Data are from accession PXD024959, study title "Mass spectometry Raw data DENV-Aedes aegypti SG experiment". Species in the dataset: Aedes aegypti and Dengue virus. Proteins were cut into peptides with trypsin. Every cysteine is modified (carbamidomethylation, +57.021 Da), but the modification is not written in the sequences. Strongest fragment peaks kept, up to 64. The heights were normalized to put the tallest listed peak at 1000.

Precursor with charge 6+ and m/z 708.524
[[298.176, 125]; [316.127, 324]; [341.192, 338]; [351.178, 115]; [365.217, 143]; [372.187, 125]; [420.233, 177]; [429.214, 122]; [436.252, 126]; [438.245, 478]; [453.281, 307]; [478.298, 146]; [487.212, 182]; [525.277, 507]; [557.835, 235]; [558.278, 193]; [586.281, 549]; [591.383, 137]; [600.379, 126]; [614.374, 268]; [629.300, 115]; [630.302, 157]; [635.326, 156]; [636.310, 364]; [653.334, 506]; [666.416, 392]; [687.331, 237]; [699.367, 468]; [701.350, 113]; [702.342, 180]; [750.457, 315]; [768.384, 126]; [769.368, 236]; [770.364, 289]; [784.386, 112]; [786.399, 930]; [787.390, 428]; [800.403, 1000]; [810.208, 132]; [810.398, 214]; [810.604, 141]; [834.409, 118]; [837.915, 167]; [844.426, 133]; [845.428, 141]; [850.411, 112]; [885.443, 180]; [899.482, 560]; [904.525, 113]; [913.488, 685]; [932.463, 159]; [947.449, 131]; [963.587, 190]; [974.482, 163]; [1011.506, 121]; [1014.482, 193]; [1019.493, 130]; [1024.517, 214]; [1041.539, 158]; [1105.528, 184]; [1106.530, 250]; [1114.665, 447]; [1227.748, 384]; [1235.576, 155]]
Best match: TVGGKEDVIWELLNHAQEHFGKDKPDNFQLFQSPHGK
Chance of being right: 90%
Mods: none
Elemental formula: C192H285N53O57
Calculated monoisotopic mass: 4245.1032 Da
Matched intensity: 45%
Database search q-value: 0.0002
Source protein: Serotransferrin (TF, Q29443)
Location: 278-314
Residues whose order the peaks leave open: T1-D7, W10-E11, L12-F28, H35-K37
Interpreted peaks: 316.127 int. WE; 341.192 y3; 372.187 int. GGKE; 420.233 y4-H2O; 429.214 int. IWE; 438.245 y4; 525.277 y5; 635.326 y6-H2O; 636.310 y6-NH3; 653.334 y6; 687.331 b7; 768.384 b8-H2O; 769.368 b8-NH3; 786.399 b8; 800.403 y7; 899.482 b9; 913.488 y8; 1011.506 y26+++; 1024.517 y9-NH3; 1041.539 y9